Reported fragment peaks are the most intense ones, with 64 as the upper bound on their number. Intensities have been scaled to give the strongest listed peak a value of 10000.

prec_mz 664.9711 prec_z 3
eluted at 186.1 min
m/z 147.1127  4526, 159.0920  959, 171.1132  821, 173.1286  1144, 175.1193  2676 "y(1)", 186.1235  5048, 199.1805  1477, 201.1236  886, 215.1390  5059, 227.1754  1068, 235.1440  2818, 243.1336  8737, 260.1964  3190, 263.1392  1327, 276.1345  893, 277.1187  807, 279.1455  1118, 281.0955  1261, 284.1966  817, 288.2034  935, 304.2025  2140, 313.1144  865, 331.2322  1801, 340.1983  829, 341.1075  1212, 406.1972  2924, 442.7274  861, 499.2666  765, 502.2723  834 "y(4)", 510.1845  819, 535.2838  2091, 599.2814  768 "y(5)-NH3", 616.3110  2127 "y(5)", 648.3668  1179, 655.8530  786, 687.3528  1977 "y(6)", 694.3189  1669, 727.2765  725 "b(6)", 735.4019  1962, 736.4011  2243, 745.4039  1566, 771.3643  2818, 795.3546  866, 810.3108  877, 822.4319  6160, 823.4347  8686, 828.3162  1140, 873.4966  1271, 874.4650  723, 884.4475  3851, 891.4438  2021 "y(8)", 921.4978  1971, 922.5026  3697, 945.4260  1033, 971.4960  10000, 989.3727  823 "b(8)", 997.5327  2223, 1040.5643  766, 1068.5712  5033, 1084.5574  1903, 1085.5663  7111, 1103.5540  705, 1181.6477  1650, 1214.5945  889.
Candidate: MNTNHEDFIGFANAQQR - 0.90
Modified residues: none
Molecular formula: C84H125N27O28S
Error: +0.3 ppm
Intensity explained: 8%
Backbone bonds with an ion: 7 of 16
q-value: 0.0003
Observed mass: 1991.891 Da
Specificity: one end was not made by the enzyme
Order not fixed by the main ion series: M1-E6, D7-F8, G10-F11, A14-Q16

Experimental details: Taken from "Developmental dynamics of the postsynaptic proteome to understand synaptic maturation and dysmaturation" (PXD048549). Organisms in this study: Callithrix jacchus and Mus musculus. Postsynaptic density purified by differential and sucrose gradient centrifugation; reduction, carboxymethylation, desalting, trypsin digestion; nano-LC C18 250 min gradient on Q Exactive HF-X, positive mode, top-10 data-dependent acquisition, label-free quantification. Sample conditions: health: normal; time: adult; extract: postsynaptic density fraction. Digestion was done with trypsin. Tandem mass spectra were obtained on Q Exactive HF-X by means of HCD fragmentation.